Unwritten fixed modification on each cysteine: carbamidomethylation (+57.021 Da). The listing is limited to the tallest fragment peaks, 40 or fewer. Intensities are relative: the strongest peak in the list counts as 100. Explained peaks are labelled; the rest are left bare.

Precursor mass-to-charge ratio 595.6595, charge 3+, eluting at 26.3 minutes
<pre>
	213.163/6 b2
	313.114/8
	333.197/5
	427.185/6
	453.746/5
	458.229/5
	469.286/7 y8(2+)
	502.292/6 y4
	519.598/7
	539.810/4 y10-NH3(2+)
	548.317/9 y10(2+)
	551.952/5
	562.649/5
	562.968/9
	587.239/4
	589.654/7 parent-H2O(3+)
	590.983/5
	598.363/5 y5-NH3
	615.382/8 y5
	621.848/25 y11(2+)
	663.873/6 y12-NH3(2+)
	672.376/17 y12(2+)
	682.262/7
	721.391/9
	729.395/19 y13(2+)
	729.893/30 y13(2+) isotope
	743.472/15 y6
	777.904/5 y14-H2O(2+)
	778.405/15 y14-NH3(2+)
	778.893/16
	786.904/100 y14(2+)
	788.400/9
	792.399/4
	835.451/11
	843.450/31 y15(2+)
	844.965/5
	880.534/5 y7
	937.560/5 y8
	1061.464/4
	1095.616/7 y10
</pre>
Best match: VLDNTFSAGHKIDVIR (firm)
Modifications: none
Theoretical neutral mass: 1783.9581 Da
Error: -0.8 ppm
Explained intensity: 72%
Bond coverage: 11 of 15
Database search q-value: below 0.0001
Observed mass: 1783.957 Da

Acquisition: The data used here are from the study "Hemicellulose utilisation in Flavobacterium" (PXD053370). The sample analysed here came from Flavobacterium sp. F52. Sample conditions: strain: DSM2064 (UW101); material: whole cells; medium: minimal A medium with glucose. Protein cleavage by trypsin. Source instrument: Orbitrap Fusion.